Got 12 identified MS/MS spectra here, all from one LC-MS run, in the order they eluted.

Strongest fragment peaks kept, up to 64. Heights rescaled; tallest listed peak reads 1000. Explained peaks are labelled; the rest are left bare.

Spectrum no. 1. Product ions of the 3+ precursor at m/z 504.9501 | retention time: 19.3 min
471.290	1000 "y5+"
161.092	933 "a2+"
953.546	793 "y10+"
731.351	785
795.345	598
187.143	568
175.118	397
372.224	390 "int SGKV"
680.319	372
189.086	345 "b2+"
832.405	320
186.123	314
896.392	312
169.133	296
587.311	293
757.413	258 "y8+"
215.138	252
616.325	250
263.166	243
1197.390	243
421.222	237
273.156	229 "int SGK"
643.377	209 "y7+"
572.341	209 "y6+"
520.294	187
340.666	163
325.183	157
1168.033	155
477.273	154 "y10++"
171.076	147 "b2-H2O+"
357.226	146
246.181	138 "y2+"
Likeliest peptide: TSSGKVPVNATPGAVK - fairly confident
Cleavages seen: 7 of 15

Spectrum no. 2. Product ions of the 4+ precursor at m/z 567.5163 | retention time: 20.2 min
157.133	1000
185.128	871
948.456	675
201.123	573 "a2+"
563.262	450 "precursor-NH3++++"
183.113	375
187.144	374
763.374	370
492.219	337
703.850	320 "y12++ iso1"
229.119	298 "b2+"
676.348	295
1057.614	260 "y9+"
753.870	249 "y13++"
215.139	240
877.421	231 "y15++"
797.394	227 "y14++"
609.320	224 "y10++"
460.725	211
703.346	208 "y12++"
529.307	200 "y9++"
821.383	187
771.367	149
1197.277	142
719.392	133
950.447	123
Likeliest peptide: EVVEGC[+57.0215]STGMC[+57.0215]PLKNNDTKK - fairly confident
Cleavages seen: 7 of 19

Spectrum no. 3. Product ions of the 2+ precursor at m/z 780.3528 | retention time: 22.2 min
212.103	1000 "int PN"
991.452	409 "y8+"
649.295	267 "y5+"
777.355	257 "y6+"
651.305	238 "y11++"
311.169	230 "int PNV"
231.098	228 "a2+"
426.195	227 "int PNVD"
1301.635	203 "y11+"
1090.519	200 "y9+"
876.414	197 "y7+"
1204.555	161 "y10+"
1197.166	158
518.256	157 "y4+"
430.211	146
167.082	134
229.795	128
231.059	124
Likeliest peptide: EEPNVDVQMEQNK - confident
Cleavages seen: 8 of 12

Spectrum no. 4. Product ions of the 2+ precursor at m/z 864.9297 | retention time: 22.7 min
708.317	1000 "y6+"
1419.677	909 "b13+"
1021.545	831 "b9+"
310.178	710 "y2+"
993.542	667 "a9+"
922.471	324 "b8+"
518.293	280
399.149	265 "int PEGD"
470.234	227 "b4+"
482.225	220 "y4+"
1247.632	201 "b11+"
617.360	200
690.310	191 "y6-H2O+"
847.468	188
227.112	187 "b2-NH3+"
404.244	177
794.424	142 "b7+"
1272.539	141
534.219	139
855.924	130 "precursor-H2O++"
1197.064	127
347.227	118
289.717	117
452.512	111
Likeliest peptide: SRPEPQVQVPEGDYK - fairly confident
Cleavages seen: 6 of 14

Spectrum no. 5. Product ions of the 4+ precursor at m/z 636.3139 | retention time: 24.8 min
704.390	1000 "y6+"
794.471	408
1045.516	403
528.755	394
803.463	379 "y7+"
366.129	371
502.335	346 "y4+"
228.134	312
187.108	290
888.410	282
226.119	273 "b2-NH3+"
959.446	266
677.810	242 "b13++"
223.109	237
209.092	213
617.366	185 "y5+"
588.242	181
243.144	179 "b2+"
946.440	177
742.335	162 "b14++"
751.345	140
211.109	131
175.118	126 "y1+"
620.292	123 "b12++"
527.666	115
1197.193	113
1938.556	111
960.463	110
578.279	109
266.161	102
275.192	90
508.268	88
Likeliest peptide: NKPDISTSSHATDEQQVSDTLIR - fairly confident
Cleavages seen: 9 of 22

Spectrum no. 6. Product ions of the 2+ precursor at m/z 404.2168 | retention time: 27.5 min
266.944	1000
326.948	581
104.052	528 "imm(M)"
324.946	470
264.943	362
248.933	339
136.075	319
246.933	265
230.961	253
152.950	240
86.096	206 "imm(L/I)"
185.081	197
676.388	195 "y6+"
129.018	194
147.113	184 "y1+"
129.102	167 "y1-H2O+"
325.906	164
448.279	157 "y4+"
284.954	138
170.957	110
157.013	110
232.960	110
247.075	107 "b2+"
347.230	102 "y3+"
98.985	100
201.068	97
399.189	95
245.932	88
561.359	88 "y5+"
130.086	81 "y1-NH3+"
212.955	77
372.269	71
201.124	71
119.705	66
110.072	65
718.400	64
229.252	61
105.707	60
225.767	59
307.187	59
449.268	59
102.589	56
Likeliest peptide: MDLTSLK - confident
Cleavages seen: 5 of 6

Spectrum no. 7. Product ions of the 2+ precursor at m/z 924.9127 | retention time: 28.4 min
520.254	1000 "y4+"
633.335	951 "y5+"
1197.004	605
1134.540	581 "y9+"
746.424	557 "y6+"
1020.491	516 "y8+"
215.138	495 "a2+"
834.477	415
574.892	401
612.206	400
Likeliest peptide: ELDNNENNC[+57.0215]ILNC[+57.0215]VK - fairly confident
Cleavages seen: 5 of 14

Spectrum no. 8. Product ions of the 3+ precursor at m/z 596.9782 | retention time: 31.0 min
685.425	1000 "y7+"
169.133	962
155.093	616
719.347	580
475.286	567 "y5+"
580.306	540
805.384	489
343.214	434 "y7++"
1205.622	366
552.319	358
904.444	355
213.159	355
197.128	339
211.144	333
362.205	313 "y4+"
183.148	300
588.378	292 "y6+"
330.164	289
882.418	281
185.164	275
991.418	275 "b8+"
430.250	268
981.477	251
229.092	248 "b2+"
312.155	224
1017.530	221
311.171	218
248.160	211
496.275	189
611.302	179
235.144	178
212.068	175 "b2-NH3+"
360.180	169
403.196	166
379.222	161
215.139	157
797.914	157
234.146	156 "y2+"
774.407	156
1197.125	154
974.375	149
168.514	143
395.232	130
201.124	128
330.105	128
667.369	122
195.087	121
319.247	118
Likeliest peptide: NNNNNKYEIPIIGASK - fairly confident
Cleavages seen: 7 of 15

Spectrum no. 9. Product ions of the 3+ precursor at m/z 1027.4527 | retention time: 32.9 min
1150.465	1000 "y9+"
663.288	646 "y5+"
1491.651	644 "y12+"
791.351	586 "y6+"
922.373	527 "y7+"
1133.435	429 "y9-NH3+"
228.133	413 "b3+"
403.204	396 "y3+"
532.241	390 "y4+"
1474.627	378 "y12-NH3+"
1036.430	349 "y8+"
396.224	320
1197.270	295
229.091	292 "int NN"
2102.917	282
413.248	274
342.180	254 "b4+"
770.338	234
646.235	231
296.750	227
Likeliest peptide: GGLNVGGMNSFNNNNVNNLNNMQMENNR - fairly confident
Cleavages seen: 10 of 27

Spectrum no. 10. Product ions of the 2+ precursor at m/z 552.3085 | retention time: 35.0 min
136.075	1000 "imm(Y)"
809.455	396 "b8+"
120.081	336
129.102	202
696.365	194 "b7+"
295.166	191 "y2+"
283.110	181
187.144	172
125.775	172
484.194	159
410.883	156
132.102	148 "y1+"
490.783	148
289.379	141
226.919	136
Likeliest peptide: KGNIPEGLYL - fairly confident
Cleavages seen: 3 of 9

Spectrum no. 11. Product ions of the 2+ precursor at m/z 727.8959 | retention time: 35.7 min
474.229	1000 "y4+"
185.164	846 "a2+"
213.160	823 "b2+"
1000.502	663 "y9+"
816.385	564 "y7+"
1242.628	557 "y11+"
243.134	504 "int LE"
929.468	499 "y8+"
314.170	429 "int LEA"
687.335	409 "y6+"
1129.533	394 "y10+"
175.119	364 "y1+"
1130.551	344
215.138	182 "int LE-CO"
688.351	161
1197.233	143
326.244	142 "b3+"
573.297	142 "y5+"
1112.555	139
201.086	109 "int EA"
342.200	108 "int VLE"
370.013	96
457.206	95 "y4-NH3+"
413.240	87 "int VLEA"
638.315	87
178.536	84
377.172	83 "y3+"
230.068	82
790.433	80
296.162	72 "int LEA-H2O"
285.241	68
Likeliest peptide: LVLEALENVPSDR - confident
Cleavages seen: 10 of 12

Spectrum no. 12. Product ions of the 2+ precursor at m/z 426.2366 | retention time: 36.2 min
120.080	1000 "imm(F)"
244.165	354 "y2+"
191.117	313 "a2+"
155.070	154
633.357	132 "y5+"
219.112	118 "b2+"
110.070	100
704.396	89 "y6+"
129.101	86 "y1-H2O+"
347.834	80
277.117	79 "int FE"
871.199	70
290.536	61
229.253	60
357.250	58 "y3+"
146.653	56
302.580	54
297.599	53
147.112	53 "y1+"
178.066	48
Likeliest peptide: FAFELPK - confident
Cleavages seen: 5 of 6

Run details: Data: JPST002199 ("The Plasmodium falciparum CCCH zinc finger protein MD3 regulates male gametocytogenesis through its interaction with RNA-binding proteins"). The sample: organism: Plasmodium falciparum. The peptides result from digestion with trypsin. Fragmentation by HCD.